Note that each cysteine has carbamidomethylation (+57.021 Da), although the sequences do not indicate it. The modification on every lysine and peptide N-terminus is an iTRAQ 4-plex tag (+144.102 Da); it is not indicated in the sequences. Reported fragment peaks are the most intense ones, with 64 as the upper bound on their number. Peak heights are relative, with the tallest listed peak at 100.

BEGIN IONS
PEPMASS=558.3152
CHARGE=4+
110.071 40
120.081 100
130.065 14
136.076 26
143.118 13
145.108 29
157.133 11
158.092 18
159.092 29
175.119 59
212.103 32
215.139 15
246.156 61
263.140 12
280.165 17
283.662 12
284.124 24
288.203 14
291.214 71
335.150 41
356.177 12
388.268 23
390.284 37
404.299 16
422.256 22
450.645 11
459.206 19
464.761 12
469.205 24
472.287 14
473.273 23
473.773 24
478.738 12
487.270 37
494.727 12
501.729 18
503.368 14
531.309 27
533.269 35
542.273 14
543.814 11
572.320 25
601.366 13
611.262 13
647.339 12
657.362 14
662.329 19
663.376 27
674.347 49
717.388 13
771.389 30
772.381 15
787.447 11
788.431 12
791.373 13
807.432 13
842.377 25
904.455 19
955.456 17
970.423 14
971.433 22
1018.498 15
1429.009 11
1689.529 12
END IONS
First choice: ILHVDNHIGISIAGLTADAR
Certainty: 90%
Competing matches: none
Mods: only the fixed ones; Chemical formula: C95[13C]3H164N29[15N]O29; Calculated mass: 2229.2351 Da; Precursor error: -1.5 ppm; Share of listed intensity explained: 23%; Neutral mass: 2229.232 Da; Stretches of unproven order: I1-H7, I10-L15, T16-D18
What each peak is: imm H = 110.071 | whole tag = 145.108 | y1-NH3 = 158.092 | y1 = 175.119 | y2 = 246.156 | b7²⁺ = 487.270 | y5 = 533.269 | b8²⁺ = 543.814 | b9²⁺ = 572.320 | b11-H2O²⁺ = 663.376

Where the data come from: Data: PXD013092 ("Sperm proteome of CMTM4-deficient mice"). Sample organism: Mus musculus. Experimental condition: material: sperm; itraq mix: Cmtm4 knockout and wild type. Peptides were produced with trypsin as the protease. Instrument = Q Exactive.